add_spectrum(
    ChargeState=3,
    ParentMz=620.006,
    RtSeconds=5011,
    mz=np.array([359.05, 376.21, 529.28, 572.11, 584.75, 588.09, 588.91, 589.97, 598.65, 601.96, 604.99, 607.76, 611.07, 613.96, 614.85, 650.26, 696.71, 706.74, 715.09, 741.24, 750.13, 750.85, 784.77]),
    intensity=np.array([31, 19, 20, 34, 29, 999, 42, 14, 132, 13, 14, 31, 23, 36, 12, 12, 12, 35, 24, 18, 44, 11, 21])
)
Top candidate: [+229.1629]-SIALTPQAC[+57.0215]GALSSPR - 60%
Assigned peaks:
m/z 359.05: y3+
m/z 572.11: y11++
m/z 706.74: b12++
m/z 750.13: b13++
m/z 784.77: b14-H2O++

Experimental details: The specimen is from Mus musculus. Enzyme used for proteolysis: trypsin. Ions fragmented via CID. Low-resolution MS/MS; allow 0.5 m/z on fragment masses.